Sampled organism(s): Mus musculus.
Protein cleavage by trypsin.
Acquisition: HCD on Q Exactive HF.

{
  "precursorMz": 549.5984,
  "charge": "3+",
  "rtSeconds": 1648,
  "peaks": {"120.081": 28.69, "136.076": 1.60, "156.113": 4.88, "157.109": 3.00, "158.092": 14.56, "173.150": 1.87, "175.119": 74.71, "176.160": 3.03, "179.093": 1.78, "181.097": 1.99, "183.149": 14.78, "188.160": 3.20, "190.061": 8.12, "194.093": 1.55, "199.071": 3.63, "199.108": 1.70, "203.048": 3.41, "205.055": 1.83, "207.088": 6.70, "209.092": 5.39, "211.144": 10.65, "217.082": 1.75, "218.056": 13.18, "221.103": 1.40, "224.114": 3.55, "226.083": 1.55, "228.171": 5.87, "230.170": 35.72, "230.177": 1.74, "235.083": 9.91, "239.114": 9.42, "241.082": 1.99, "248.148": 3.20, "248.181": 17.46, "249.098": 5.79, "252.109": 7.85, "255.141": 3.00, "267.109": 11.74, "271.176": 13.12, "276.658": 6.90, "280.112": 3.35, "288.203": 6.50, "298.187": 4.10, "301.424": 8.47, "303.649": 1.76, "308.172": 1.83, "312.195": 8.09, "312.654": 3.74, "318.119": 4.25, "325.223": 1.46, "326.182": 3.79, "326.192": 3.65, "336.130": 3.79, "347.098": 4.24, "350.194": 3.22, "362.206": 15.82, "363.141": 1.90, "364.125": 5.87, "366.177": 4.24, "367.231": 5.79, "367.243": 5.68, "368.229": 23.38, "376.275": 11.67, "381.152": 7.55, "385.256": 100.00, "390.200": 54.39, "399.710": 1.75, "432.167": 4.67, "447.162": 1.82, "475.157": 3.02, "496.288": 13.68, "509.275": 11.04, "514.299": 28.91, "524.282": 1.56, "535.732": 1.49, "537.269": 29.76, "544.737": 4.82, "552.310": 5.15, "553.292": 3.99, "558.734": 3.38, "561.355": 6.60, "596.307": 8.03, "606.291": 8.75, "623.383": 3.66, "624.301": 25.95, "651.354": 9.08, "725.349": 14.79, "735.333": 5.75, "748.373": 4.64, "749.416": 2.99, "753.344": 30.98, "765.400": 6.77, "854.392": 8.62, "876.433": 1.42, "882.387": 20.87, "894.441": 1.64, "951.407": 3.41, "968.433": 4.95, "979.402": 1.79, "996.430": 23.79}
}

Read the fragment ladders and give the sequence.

The precursor ion (m/z 549.5984, charge 3+) has a neutral mass of 1645.773 Da.

y ions: C-terminus first, starting mass water plus a proton (19.018):
y1 175.119: +156.101 = R
y2 288.203: +113.084 = L/I
y3 385.256: +97.053 = P
y4 514.299: +129.043 = E
y5 651.354: +137.055 = H
y6 765.400: +114.046 = N
y7 894.441: +129.041 = E
What is left from the last y ion to MH+: 752.34 = an unassigned stretch

b ladder, starting at 1.007 for a proton, read from the N-terminus:
b1 390.200: +389.193 = C(+57.02) with the terminal +229.16
b2 537.269: +147.069 = F
b3 624.301: +87.032 = S
b4 753.344: +129.043 = E
b5 882.387: +129.043 = E
b6 996.430: +114.043 = N

Calculated mass 1645.772 Da; matched peptide (+229.16)-C(+57.02)FSEENHEPLR. The steps do not tell L from I, so the letters chosen there are not shown by the ladders.

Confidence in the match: very high
Labelled peaks: 175.119 [y1], 288.203 [y2], 385.256 [y3], 514.299 [y4], 651.354 [y5], 326.182 [y5 2+], 765.400 [y6], 894.441 [y7], 390.200 [b1], 537.269 [b2], 624.301 [b3], 753.344 [b4], 882.387 [b5], 996.430 [b6], 157.109 [y1-H2O], 158.092 [y1-NH3], 271.176 [y2-NH3], 367.243 [y3-H2O], 368.229 [y3-NH3], 496.288 [y4-H2O], 748.373 [y6-NH3], 876.433 [y7-H2O], 606.291 [b3-H2O], 735.333 [b4-H2O], 979.402 [b6-NH3], 558.734 [b7-NH3 2+], 362.206 [a1], 509.275 [a2], 596.307 [a3], 725.349 [a4], 854.392 [a5], 968.433 [a6], 183.149 [internal PL-CO], 199.071 [internal SE-H2O], 211.144 [internal PL], 217.082 [internal SE], 224.114 [internal NH-CO], 239.114 [internal HE-CO], 249.098 [internal HE-H2O], 252.109 [internal NH], 267.109 [internal HE], 363.141 [internal ENH-H2O], 381.152 [internal ENH], 120.081 [F immonium], 230.170 [intact tag]